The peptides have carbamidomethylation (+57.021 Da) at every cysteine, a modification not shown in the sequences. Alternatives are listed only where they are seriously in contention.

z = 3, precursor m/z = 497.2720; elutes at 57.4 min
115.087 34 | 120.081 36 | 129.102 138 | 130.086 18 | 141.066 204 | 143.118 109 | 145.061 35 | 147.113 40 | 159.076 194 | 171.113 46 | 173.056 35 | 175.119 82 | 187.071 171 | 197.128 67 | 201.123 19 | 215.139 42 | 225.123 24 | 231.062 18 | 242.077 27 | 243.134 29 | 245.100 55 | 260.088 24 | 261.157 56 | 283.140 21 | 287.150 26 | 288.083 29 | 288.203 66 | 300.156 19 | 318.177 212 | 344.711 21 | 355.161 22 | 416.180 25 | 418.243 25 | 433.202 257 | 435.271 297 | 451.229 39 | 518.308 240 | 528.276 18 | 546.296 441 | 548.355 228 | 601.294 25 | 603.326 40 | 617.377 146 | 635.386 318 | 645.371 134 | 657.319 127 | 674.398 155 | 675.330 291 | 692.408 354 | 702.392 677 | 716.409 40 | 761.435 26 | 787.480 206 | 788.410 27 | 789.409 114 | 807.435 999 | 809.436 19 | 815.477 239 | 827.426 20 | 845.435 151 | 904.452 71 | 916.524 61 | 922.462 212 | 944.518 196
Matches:
1) FREIVGLEIDGNK (confidence 0.99)
Formula: C66H108N18O21
Calculated monoisotopic mass: 1488.7936 Da
Precursor error: +0.4 ppm
Cleavages seen: 8 of 12
Observed mass: 1488.794 Da
Order not fixed by the main ion series: F1-V5
Matched peaks: immonium F at 120.081 | y1-H2O at 129.102 | y1-NH3 at 130.086 | y1 at 147.113 | y2 at 261.157 | b2-NH3 at 287.150 | internal GLE at 300.156 | y3 at 318.177 | y4-NH3 at 416.180 | y4 at 433.202 | y5-H2O at 528.276 | a5 at 617.377 | b5 at 645.371 | y6-H2O at 657.319 | a6 at 674.398 | y6 at 675.330 | b6 at 702.392 | a7 at 787.480 | y7 at 788.410 | b7 at 815.477 | y8-H2O at 827.426 | y8 at 845.435 | a8 at 916.524 | b8 at 944.518

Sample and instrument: For digestion, trypsin was used. The instrument in this experiment was Orbitrap Exploris 480.